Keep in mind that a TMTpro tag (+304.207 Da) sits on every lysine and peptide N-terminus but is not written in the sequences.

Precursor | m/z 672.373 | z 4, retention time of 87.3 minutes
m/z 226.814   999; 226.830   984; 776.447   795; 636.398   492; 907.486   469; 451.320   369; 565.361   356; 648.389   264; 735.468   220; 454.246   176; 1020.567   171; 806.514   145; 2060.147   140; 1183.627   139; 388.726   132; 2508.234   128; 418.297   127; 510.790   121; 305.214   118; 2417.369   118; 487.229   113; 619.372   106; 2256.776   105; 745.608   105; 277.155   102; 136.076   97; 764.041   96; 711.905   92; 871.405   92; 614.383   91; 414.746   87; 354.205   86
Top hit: LTEQMIYLLDQNNAVANK
P(correct): 99%
PTMs: only the fixed ones | Chemical formula: C106[13C]14H198N26[15N]4O36S | Explained intensity: 52% | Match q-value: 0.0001 | Protein: Putative methyl accepting chemotaxis protein (Bd1873, Q6MLY0) | Protein positions: 150-167 | Measured neutral mass: 2685.463 Da
Peak annotations:
136.076: Y immonium
277.155: internal IY
305.214: intact tag
418.297: b1
451.320: y1
565.361: y2
619.372: y3-NH3
636.398: y3
648.389: b3
735.468: y4
776.447: b4
806.514: y5
907.486: b5
1020.567: b6
1183.627: b7

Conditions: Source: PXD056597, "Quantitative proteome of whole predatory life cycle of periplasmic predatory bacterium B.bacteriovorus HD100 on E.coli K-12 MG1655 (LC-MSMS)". The sample was taken from Bdellovibrio bacteriovorus HD100. Protease used: trypsin. Acquired on Orbitrap Fusion Lumos.